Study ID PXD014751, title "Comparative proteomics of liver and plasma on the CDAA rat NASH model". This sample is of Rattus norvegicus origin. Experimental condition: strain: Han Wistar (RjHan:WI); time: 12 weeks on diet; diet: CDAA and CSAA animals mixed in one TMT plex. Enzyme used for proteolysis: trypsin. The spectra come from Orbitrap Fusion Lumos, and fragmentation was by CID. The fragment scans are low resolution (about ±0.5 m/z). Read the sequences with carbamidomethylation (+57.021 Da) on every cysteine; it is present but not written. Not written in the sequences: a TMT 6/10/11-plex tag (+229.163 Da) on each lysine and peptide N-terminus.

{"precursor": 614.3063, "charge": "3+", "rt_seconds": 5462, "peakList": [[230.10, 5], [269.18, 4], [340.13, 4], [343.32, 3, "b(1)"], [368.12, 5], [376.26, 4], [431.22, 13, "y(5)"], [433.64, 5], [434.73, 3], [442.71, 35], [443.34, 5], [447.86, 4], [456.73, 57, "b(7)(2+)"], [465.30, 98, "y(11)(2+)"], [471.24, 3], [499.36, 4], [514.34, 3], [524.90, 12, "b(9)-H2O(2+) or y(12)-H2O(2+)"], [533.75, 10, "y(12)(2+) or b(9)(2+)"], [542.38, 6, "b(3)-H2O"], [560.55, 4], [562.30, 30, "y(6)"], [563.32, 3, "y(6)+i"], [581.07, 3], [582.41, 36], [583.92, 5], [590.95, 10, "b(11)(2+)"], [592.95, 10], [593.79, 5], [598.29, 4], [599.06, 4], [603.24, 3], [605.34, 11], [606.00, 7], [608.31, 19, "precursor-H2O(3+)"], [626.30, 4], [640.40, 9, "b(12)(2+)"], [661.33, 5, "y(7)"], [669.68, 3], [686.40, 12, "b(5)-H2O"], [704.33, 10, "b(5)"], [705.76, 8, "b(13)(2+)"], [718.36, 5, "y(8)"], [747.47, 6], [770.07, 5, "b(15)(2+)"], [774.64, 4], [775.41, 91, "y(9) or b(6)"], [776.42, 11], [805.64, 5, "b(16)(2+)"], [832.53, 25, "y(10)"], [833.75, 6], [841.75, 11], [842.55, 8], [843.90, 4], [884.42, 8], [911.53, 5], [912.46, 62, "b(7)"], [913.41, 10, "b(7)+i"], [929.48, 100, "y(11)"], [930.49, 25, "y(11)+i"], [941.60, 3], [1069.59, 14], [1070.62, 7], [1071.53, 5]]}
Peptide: LCGSGAHPGGGVMGAAGR (prob. 99%)
Calculated mass: 1839.9035 Da | Precursor mass error: -3.5 ppm | Cleavages seen: 10 of 17 | From protein: Pyridine nucleotide-disulfide oxidoreductase domain-containing protein 2 (Pyroxd2, Q68FT3) | Termini: one end was not made by the enzyme | Residues the ladder does not order: C2-G5, A6-H7, G14-A15, G17-R18